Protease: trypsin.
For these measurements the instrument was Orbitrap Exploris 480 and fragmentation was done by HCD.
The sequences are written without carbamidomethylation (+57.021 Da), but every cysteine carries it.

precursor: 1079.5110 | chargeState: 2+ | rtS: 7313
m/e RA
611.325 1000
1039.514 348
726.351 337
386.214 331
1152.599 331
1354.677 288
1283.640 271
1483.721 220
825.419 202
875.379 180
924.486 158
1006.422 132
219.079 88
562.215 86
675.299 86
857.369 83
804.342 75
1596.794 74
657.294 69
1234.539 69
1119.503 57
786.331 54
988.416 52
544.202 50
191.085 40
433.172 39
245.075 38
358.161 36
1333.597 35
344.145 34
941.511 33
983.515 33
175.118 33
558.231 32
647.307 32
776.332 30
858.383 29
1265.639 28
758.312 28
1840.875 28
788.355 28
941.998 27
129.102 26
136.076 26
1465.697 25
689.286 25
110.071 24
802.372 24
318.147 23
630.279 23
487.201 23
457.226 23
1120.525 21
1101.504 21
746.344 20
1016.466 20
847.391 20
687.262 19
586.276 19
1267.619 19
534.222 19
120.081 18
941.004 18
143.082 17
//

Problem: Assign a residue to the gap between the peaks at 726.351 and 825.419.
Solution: The match is valine (V): gap 99.068, residue mass 99.068.

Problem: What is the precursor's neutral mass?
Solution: 2157.007 Da [(m/z − 1.00728) × 2].

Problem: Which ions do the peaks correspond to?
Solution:
175.118 → y1
386.214 → y4
611.325 → y6
726.351 → y7
825.419 → y8
924.486 → y9
1039.514 → y10
1152.599 → y11
1283.640 → y12
1354.677 → y13
1483.721 → y14
1596.794 → y15
1840.875 → y17
219.079 → b2
318.147 → b3
433.172 → b4
562.215 → b5
675.299 → b6
804.342 → b7
875.379 → b8
1006.422 → b9
1119.503 → b10
1234.539 → b11
1333.597 → b12
1265.639 → y12-H2O
1465.697 → y14-H2O
544.202 → b5-H2O
657.294 → b6-H2O
786.331 → b7-H2O
857.369 → b8-H2O
988.416 → b9-H2O
1101.504 → b10-H2O
191.085 → a2
534.222 → a5
647.307 → a6
245.075 → internal DE
344.145 → internal VDE
358.161 → internal DEL
457.226 → internal VDEL
487.201 → internal DELE

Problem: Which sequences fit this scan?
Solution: SMVDELEAMLDVVDPQPGGR
Est. probability: 99%

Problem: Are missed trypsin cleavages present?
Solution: Missed cleavages: none.